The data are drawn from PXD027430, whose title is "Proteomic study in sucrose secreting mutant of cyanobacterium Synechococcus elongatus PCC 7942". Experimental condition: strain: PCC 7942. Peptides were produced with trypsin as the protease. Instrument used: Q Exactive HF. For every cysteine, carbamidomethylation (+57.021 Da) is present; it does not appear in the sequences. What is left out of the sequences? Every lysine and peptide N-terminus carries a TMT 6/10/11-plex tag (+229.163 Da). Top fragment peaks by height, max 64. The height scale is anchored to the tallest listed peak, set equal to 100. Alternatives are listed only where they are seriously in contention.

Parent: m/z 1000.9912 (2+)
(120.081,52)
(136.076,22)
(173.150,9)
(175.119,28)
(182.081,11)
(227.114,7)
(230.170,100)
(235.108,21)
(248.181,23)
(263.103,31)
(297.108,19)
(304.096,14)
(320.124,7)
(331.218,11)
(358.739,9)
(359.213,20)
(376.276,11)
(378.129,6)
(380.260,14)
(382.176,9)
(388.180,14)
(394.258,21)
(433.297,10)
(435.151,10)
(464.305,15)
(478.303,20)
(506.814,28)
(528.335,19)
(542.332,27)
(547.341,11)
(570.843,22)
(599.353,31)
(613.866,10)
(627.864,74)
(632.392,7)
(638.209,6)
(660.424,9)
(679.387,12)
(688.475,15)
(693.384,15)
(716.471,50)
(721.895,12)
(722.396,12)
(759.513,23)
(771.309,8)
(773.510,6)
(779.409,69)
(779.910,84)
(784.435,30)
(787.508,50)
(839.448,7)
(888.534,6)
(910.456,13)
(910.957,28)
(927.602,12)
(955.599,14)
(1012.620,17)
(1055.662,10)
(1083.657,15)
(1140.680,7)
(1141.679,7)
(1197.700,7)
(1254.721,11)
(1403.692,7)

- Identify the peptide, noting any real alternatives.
  EKAPAGAGGGMGDFDY
Match probability: 99%

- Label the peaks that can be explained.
  120.08: Imm-F, 136.08: Imm-Y, 182.08: y(1), 230.17: whole tag, 235.11: int. DF-CO, 263.10: int. DF, 297.11: y(2), 304.10: int. MGD, 320.12: int. GDF, 331.22: a(1), 359.21: b(1), 378.13: int. DFD, 435.15: int. GDFD, 570.84: b(8)++, 599.35: b(9)++, 627.86: b(10)++, 688.48: a(2), 693.38: b(11)++, 716.47: b(2), 721.90: b(12)++, 722.40: b(12)++ isotope, 759.51: a(3), 779.41: b(13)++, 779.91: b(13)++ isotope, 787.51: b(3), 910.46: b(15)++, 927.60: a(5), 955.60: b(5), 1012.62: b(6), 1055.66: a(7), 1083.66: b(7), 1140.68: b(8), 1141.68: b(8) isotope, 1197.70: b(9), 1254.72: b(10)

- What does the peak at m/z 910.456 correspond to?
  At m/z 910.456: b(15)++, corresponding to the first 15 residues (EKAPAGAGGGMGDFD), charge 2+.